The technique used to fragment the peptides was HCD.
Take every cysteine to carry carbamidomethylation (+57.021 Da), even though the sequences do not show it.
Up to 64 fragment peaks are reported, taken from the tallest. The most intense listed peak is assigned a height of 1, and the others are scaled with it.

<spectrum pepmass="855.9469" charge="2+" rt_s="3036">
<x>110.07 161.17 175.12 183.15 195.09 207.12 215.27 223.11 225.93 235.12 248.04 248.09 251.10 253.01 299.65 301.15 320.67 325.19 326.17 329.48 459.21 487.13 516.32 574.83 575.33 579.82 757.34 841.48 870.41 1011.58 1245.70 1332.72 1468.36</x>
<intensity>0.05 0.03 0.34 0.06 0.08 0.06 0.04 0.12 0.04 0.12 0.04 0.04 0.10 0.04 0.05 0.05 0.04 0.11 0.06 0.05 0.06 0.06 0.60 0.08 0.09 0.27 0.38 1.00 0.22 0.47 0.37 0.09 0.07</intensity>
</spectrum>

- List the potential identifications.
  SYQSPHGIPIDLLDR, probability 0.99

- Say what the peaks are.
  y7 at 841.48 | y4 at 516.32 | y9 at 1011.58 | y11 at 1245.70 | y1 at 175.12 | b8 at 870.41 | a2 at 223.11 | internal PH at 235.12 | b2 at 251.10 | y12 at 1332.72 | y10++ isotope at 575.33 | y10++ at 574.83 | internal HG at 195.09 | internal PID at 326.17 | internal PH-CO at 207.12 | imm(H) at 110.07

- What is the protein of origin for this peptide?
  RuvB-like 2 (RUVBL2, Q9Y230), residues 339 to 353.

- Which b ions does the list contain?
  b2 and b8.

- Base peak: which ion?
  m/z 841.48 is labelled y7, which refers to the last 7 residues (PIDLLDR), charge 1+.